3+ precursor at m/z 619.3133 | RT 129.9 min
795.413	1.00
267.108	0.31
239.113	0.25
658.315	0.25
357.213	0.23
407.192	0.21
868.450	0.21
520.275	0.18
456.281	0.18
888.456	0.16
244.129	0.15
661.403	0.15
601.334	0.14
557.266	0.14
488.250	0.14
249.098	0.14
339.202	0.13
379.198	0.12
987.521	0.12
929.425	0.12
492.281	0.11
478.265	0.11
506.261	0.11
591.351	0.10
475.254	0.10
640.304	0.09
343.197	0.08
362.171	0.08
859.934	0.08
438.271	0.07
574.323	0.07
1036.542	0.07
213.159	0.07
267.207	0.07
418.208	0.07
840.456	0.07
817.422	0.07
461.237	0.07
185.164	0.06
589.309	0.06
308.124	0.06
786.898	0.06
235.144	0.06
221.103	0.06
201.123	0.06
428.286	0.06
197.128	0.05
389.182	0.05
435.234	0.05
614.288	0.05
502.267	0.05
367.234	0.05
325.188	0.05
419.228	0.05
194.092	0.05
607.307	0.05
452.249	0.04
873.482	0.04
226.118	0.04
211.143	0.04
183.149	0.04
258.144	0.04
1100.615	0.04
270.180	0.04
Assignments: 435.23: y3 +PYR; 661.40: y5 +IL; 873.48: y7 +PD; 1036.54: y8 +Y; 795.41: y12^2; 859.93: y13^2 +E; 267.11: b2 +HE; 418.21: y3-17; 786.90: y12-17^2; 249.10: b2-18; 239.11: a2
Peptide: HEPWNRYPDILPYR, highly likely, 90%
PTMs: none
Monoisotopic mass: 1854.9166 Da
Cleavages seen: 6 of 13
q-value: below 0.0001
Source protein: Histidinol-phosphate aminotransferase (hisC, Q8KD01)
Organism: Chlorobaculum tepidum
Order not shown by the fragments: P3-R6, P8-D9, P12-R14

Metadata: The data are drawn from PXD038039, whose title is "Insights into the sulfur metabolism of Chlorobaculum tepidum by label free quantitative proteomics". The specimen is from Chlorobaculum tepidum TLS. The sample: material: whole cell lysate; time: 20 hours post incubation. Digested with trypsin. These are HCD spectra.